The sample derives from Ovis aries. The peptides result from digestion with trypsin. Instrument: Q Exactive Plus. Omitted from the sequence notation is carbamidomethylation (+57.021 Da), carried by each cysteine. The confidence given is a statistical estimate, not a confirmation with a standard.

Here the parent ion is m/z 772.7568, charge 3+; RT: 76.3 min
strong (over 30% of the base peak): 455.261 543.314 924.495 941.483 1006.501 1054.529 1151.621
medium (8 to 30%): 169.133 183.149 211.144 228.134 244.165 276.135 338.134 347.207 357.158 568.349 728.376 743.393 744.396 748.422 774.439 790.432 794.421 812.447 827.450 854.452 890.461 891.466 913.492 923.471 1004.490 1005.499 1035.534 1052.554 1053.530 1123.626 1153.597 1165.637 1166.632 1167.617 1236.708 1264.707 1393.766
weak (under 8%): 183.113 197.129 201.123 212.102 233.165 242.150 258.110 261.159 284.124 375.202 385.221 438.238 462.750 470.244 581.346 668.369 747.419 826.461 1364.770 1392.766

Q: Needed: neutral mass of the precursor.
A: 2315.249 Da, i.e. (m/z − 1.00728) × 3.

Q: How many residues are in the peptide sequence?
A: 20 amino acid residues.

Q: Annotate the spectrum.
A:
y(2)	244.165
y(4)	455.261
y(4)++	228.134
y(5)	568.349
y(6)	728.376
y(7)	827.450
y(8)	924.495
y(8)++	462.750
y(9)	1052.554
y(10)	1165.637
b(3)	385.221
b(5)	581.346
b(6)	668.369
b(7)	854.452
b(8)	941.483
b(10)	1151.621
b(11)	1264.707
b(12)	1392.766
y(4)-NH3	438.238
y(9)-NH3	1035.534
b(8)-H2O	923.471
a(7)	826.461
a(8)	913.492
a(10)	1123.626
a(11)	1236.708
a(12)	1364.770
int PV-CO	169.133
int PL-CO	183.149
int PV	197.129
int PL	211.144
int PN	212.102
int IQ	242.150
int PVC	357.158
int PVCL	470.244
y(10) isotope	1166.632
b(12) isotope	1393.766

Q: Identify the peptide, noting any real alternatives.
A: LRDPVSWSPLIQPVCLPNPK
Estimated probability: 0.99

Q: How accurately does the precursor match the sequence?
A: The calculated value is m/z 772.7559, and the resulting error is +1.1 ppm.

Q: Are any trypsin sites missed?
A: 1, after R2.

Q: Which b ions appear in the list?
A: b3, b5, b6, b7, b8, b10, b11 and b12.

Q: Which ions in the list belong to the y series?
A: y2, y4, y5, y6, y7, y8, y9 and y10.